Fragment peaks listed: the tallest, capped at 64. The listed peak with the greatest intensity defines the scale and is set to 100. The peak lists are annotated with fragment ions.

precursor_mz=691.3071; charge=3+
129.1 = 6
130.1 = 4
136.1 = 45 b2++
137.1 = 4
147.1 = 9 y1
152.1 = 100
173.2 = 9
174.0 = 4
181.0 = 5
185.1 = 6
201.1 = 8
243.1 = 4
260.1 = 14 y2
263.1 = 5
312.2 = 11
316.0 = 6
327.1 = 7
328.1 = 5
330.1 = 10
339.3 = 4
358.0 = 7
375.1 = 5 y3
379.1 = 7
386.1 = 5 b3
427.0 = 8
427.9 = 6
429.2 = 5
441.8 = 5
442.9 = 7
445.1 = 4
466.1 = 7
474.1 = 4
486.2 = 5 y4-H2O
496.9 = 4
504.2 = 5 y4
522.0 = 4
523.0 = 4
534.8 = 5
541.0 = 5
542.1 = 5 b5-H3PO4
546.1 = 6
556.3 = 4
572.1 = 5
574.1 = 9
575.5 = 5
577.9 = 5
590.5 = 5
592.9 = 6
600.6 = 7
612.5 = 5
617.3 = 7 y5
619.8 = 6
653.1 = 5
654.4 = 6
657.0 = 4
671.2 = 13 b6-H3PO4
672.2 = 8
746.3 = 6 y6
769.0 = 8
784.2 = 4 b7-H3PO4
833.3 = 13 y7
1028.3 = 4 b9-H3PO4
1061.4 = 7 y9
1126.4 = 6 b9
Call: RNDS[Phospho]SELEDLSELEDLK
Confidence: 50%
Other contenders: RNDSS[Phospho]ELEDLSELEDLK, 45%
Protein: SWI/SNF-related matrix-associated actin-dependent regulator of chromatin subfamily A containing DEAD/H box 1 (Smarcad1, Q04692)
Location: 141-157
Neutral mass: 2070.899 Da

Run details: Sample origin: Mus musculus. The experiment used Orbitrap Fusion Lumos as its mass spectrometer. MS2 resolution: low (0.5 m/z tolerance).